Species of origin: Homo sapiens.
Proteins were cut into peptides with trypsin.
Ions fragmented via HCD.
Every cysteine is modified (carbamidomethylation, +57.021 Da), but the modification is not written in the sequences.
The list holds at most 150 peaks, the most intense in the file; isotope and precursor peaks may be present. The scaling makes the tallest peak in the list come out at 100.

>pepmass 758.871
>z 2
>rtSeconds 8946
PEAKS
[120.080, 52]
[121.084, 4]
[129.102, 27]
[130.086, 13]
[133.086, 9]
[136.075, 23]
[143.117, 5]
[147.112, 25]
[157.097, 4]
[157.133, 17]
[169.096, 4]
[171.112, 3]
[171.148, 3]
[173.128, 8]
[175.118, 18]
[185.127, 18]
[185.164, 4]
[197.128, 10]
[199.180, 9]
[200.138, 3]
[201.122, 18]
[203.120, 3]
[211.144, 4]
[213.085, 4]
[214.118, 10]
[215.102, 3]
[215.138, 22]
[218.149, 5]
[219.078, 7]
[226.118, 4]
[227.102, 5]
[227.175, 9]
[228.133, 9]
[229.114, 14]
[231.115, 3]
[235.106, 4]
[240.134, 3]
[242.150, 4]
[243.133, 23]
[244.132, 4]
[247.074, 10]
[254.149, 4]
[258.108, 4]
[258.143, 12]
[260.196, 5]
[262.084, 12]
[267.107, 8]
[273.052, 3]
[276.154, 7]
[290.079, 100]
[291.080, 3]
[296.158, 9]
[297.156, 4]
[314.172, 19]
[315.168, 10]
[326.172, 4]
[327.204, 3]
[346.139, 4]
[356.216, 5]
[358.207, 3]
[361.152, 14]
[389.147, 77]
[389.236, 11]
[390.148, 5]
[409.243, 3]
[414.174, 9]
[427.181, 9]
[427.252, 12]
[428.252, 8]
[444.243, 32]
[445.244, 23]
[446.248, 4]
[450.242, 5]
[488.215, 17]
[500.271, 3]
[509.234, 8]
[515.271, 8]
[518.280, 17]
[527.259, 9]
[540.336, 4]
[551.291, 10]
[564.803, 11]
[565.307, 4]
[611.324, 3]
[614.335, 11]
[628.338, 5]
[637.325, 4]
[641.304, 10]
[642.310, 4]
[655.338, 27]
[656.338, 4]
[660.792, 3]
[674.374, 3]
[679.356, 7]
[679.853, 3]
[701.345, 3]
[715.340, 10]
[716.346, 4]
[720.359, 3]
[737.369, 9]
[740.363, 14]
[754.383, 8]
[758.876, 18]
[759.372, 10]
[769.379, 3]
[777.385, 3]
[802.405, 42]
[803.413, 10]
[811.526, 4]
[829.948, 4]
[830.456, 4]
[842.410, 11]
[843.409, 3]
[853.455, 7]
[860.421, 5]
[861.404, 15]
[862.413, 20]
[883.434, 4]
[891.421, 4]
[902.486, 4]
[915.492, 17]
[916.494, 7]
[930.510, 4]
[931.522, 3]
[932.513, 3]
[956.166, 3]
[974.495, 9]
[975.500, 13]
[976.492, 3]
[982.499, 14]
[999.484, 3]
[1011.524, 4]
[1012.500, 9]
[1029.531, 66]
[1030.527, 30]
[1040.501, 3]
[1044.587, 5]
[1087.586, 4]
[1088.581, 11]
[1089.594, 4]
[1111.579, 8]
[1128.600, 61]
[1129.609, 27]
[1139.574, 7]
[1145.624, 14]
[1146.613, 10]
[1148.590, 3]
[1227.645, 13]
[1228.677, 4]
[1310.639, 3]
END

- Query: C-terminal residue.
  K, that is, lysine.

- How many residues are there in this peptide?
  It contains 12 residues.

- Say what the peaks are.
  y1 (147.11), y2 (276.15), y3 (389.24), y4 (518.28), y5 (655.34), y6 (802.41), y7 (915.49), y8 (1029.53), y8++ (515.27), y9 (1128.60), y9++ (564.80), y10++ (614.34), b2 (290.08), b3 (389.15), b4 (488.22), b6 (715.34), b7 (862.41), y1-H2O (129.10), y1-NH3 (130.09), y2-H2O (258.14), y4-H2O (500.27), y5-H2O (637.33), y8-H2O (1011.52), y8-NH3 (1012.50), y9-NH3 (1111.58), a2 (262.08), a3 (361.15), precursor++ (758.88), internal-NL-CO (200.14), internal-MV-CO (203.12), internal-VN (214.12), internal-EL-CO (215.14), internal-NL (228.13), internal-MV (231.12), internal-EL (243.13), internal-HE (267.11), internal-VNL (327.20), internal-FHE (414.17), internal-HELE (509.23), internal-LFHE (527.26), imm(F) (120.08), imm(F) iso1 (121.08), b2 iso1 (291.08), b3 iso1 (390.15), y9++ iso1 (565.31), y5 iso1 (656.34), b6 iso1 (716.35), precursor++ iso1 (759.37), y6 iso1 (803.41), y7 iso1 (916.49), y8 iso1 (1030.53), y9 iso1 (1129.61)

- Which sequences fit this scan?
  [Carbamyl]-DMVVNLFHELEK
Certainty: 99%

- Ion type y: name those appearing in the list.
  y1, y2, y3, y4, y5, y6, y7, y8, y9 and y10.

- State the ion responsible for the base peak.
  The signal at m/z 290.079 is annotated b2: the first 2 residues (DM), charge 1+.

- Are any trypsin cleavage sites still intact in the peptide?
  No missed sites.

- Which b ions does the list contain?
  b2, b3, b4, b6 and b7.